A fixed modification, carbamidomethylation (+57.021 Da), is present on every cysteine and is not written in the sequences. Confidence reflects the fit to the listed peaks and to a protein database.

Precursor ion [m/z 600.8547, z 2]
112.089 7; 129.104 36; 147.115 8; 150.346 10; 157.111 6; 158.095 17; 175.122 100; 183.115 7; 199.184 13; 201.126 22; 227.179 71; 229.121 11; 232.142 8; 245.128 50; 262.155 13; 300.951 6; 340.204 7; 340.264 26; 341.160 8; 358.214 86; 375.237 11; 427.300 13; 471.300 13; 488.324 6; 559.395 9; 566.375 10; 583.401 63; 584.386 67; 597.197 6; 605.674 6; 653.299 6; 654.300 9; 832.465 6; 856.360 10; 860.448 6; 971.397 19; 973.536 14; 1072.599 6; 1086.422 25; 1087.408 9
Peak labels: 147.12 = y1; 860.45 = y7; 973.54 = y8; 1072.60 = y9
Peptide call: KVIENELVEK [90%]
PTMs: none
Elemental formula: C53H93N13O18
Theoretical neutral mass: 1199.6762 Da
Matched intensity: 4%
Precursor neutral mass: 1199.695 Da

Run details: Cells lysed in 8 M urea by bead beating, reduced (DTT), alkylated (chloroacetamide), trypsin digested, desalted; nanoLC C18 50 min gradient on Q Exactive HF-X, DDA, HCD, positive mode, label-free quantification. Sample details: material: bacterial cells; medium: meat simulation medium; time: exponential growth phase. Proteolysis was carried out with trypsin. Peptides were fragmented with HCD and the spectra were recorded on Q Exactive HF-X.